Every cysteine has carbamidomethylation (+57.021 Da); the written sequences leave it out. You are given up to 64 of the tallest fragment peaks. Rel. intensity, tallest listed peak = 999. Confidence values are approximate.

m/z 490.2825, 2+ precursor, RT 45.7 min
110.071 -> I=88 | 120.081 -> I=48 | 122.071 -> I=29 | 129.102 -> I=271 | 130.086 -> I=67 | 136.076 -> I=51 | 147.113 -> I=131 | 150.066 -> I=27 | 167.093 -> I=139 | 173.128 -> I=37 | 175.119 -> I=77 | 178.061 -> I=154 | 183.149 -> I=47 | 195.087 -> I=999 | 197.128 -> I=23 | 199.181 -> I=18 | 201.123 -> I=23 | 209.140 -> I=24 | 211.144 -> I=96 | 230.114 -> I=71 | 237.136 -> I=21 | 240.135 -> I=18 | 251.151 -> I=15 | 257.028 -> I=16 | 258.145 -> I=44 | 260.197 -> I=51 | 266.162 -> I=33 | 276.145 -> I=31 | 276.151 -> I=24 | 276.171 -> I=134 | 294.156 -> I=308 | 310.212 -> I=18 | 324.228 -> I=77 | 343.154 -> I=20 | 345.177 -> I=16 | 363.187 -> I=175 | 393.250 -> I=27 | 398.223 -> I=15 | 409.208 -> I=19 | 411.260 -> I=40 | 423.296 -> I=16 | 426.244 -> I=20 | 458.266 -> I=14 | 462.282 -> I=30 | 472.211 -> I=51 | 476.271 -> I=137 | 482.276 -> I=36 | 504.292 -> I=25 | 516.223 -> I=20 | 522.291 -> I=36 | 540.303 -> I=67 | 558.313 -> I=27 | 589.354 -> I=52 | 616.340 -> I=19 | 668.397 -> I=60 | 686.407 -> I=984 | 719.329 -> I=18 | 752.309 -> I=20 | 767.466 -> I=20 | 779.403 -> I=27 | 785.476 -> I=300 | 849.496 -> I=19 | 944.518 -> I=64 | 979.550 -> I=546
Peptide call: GHVPLLSEK, 99%
Mods: none
Formula: C44H74N12O13
Theoretical neutral mass: 978.5498 Da
Precursor mass error: +0.6 ppm
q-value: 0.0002
Neutral mass: 978.550 Da
Specificity: one end was not made by the enzyme
Order not fixed by the main ion series: G1-H2, S7-E8
Marked peaks:
y1	147.113
y3	363.187
y4	476.271
y5	589.354
y6	686.407
y7	785.476
b2	195.087
b3	294.156
b5	504.292
y1-H2O	129.102
y1-NH3	130.086
y2-H2O	258.145
y3-H2O	345.177
y6-H2O	668.397
y7-H2O	767.466
b3-H2O	276.145
a2	167.093
a3	266.162
prec	979.550
internal-LS-CO	173.128
internal-PL-CO	183.149
internal-VP	197.128
internal-LS	201.123
internal-HV-CO	209.140
internal-PL	211.144
internal-HV	237.136
internal-VPL	310.212
internal-PLL	324.228
internal-PLLS	411.260
internal-VPLL	423.296
internal-PLLSE	540.303
imm(H)	110.071

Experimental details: Protein cleavage by trypsin. Tandem mass spectra were obtained on Orbitrap Exploris 480.